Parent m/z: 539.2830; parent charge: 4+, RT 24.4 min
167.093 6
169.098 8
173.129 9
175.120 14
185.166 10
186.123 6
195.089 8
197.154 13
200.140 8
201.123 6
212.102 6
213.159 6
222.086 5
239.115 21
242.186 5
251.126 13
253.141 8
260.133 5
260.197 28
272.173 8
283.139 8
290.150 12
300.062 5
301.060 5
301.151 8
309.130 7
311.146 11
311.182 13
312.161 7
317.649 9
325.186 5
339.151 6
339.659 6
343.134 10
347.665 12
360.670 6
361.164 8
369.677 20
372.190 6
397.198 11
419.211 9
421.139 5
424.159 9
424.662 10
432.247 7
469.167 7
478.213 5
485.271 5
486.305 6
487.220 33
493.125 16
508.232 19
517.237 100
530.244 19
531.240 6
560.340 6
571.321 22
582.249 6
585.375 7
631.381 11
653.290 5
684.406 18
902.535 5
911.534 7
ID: THDDLAK[Carbamidomethyl]SLQDEIAKGDIK, 0.25; THDDLAKSLQD[Carbamidomethyl]EIAKGDIK, 0.05; THDDLAKSLQDE[Carbamidomethyl]IAKGDIK, 0.05; other, 0.65
The site of the modification is ambiguous.
Annotation, assuming the first: {"239.115": "b(2)", "242.186": "y(2)-H2O", "260.197": "y(2)", "432.247": "y(4)", "469.167": "b(4)", "560.340": "y(5)", "582.249": "b(5)", "631.381": "y(6)", "653.290": "b(6)"}

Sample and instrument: The sample was taken from Nitrospira moscoviensis. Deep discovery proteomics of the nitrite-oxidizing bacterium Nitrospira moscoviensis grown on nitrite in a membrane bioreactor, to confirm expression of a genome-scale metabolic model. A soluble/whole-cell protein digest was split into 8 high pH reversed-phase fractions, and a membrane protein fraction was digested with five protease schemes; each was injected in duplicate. Soluble proteins: bead/sonication lysis, TCA precipitation, urea, DTT/IAM, trypsin, high pH RP fractionation (8 fractions). Membranes: French press, ultracentrifugation, DDM solubilisation, LysC/trypsin/chymotrypsin digests, Oasis HLB. Nano-LC DDA on Q Exactive Plus, duplicate injections. Sample details: strain: M-1; genome: NZ_CP011801.1; material: cells; medium: NOB mineral salts medium with nitrite; setting: membrane bioreactor, steady state; extract: membrane protein fraction (DDM solubilised). Cleavage enzyme: trypsin.